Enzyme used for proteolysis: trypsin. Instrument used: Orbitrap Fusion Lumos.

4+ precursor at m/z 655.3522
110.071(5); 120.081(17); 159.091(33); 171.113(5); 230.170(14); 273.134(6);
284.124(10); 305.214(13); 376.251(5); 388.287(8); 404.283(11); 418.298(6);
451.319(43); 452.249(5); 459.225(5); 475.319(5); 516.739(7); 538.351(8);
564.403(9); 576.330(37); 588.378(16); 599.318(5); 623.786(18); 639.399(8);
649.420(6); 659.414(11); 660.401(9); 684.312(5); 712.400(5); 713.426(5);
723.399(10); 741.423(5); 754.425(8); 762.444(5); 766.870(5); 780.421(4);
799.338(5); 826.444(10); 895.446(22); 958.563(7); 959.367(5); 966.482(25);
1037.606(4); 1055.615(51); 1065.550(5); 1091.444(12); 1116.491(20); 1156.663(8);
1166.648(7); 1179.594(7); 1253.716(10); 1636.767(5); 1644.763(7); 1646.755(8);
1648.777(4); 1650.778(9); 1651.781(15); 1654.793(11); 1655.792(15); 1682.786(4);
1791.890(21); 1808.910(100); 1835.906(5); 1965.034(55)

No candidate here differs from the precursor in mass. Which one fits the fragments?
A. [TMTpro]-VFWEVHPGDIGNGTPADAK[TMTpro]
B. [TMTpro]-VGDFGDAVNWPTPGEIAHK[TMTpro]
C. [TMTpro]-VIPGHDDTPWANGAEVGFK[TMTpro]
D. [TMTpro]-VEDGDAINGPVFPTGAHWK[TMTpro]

The answer is [TMTpro]-VGDFGDAVNWPTPGEIAHK[TMTpro], option B. Number of matched b and y ions: 2 for A, 15 for B, 2 for C and 2 for D.

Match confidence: very strong, 99%
Matched peaks:
mz,ion
110.071,H immonium
120.081,F immonium
159.091,W immonium
284.124,PGE internal
305.214,cleaved tag
404.283,b1
451.319,y1
576.330,b3
588.378,y2
659.414,y3
723.399,b4
780.421,b5
895.446,b6
958.563,y6
966.482,b7
1037.606,y7-H2O
1055.615,y7
1065.550,b8
1156.663,y8
1179.594,b9
1253.716,y9